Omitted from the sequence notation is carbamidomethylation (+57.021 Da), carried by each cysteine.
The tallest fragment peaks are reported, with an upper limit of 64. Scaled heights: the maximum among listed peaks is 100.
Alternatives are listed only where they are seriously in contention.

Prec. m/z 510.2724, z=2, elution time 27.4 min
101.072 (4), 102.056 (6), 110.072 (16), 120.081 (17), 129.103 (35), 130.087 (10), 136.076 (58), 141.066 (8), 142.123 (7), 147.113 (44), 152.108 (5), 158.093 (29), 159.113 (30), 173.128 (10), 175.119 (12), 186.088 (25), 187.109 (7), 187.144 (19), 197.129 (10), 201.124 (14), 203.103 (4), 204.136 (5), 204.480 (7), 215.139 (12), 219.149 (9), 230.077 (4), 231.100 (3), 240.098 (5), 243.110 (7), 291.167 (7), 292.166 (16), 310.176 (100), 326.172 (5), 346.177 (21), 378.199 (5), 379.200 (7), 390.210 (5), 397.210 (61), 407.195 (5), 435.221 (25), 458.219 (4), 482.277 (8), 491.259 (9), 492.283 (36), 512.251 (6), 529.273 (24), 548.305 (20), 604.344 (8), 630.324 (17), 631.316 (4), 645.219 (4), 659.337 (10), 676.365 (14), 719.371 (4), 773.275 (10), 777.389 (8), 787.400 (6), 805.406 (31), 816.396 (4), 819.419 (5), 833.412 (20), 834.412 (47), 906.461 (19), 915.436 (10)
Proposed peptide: LTEQLGSSGK - 99%
Elemental formula: C42H74N12O17 | Calculated monoisotopic mass: 1018.5295 Da | Precursor error: +0.7 ppm | Protein: Myosin-7 (MYH7, P12883) | Species: Homo sapiens | Specificity: one end was not made by the enzyme | Residues whose order the peaks leave open: none
Peak identities:
imm. Q	101.07
imm. E	102.06
y1-H2O	129.10
y1-NH3	130.09
y1	147.11
y2-NH3	187.11
a2	187.14
b2-H2O	197.13
y2	204.14
b2	215.14
y3	291.17
b3-H2O	326.17
y4	378.20
y5	435.22
y6	548.31
y7-NH3	659.34
y7	676.37
y8-H2O	787.40
y8	805.41
y9	906.46

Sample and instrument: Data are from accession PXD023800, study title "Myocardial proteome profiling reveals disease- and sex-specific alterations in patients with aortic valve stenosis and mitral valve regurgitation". Sample from Homo sapiens. The sample: run type: pooled QC; method: Q Exactive HF-X, label-free data-dependent acquisition, unfractionated. Protease: trypsin. Fragmented by HCD.